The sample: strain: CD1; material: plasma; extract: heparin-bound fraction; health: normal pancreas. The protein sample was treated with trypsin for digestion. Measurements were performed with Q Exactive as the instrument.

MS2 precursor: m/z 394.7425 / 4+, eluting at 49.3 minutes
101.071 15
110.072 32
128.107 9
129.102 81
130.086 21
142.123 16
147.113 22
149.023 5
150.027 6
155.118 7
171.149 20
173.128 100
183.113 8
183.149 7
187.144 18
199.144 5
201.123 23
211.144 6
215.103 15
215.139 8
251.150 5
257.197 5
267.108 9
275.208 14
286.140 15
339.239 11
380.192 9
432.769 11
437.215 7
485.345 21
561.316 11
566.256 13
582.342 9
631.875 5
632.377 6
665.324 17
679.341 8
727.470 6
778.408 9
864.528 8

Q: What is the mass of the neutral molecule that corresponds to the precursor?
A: By the relation M = (m/z − 1.00728) × 4, M is 1574.941 Da.

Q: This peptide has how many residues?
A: The peptide has 14 residues.

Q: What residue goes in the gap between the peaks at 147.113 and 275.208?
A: For a gap of 128.095, the match is lysine (K), with residue mass 128.095.

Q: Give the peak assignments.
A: 147.11: y1 +K, 275.21: y2 +K, 485.35: y4 +PL, 727.47: y6 +EI, 864.53: y7 +H, 432.77: y7^2, 582.34: y10^2 +DAL, 631.88: y11^2 +V, 215.14: b2 +IT, 129.10: y1-18, 130.09: y1-17, 257.20: y2-18, 187.14: a2, 286.14: internal VDA, 339.24: internal PLK, 380.19: internal LHE, 437.22: internal DALH, 110.07: imm(H), 632.38: y11^2 M+1

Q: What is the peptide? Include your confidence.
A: ITVVDALHEIPLKK
ID confidence: very high, 99%
Not ruled out: nothing close

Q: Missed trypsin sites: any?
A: Yes, 1: after K13.